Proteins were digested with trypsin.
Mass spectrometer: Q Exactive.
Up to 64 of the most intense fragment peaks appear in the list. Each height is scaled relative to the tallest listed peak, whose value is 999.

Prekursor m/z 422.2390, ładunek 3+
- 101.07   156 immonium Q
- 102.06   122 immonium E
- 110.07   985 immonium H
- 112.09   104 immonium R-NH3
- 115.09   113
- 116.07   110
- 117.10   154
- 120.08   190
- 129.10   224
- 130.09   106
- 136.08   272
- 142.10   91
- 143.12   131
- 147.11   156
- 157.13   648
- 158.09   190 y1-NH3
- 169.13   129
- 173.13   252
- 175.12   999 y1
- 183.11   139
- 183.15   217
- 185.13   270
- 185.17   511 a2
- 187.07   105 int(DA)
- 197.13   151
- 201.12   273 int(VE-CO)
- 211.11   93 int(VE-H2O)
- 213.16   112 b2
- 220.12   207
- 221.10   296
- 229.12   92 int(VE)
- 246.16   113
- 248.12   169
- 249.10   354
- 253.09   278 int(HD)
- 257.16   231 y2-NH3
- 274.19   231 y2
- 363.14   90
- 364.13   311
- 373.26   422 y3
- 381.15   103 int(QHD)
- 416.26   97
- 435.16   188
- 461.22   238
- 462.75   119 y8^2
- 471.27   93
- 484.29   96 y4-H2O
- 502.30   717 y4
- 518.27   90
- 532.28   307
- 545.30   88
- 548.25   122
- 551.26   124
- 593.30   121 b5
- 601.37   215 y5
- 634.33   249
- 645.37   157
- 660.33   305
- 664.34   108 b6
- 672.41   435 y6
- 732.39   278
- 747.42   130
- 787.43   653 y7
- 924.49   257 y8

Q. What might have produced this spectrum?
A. IVQHDAVEVVR, probability 99%

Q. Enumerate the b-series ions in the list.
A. b2, b5 and b6.

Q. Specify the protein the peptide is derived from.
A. tRNA (guanine-N(7)-)-methyltransferase (trmB, Q7WQ22), residues 135 to 145.

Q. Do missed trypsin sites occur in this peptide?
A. None were missed.